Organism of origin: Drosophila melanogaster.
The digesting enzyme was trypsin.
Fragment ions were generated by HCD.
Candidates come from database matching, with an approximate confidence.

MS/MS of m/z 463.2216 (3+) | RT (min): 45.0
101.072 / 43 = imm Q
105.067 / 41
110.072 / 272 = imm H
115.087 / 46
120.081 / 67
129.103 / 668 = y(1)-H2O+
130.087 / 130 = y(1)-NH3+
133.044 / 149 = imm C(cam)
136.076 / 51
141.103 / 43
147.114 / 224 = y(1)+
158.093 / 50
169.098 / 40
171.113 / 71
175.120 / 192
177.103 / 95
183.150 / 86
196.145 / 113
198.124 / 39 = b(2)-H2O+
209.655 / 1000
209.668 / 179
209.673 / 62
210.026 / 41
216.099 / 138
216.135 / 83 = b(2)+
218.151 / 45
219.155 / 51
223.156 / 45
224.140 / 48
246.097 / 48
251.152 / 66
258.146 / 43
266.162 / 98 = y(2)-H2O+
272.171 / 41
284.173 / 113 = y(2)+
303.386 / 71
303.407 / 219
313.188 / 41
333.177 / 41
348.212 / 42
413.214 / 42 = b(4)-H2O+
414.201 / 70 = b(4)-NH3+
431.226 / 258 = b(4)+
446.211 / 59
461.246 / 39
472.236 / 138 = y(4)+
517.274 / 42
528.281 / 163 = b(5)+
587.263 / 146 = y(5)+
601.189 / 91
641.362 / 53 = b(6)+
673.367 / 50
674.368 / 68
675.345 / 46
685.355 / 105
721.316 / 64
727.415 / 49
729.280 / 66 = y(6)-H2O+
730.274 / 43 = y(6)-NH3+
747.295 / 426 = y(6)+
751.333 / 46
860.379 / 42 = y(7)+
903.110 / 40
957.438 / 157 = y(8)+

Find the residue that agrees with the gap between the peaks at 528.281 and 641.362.
The peaks are 113.081 apart, matching leucine or isoleucine (L/I) with residue mass 113.084.

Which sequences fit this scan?
- SKSQPLC(cam)DGMHK, 99%

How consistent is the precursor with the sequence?
Error +3.3 ppm vs. calculated m/z 463.2201.

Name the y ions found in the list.
y1, y2, y4, y5, y6, y7 and y8.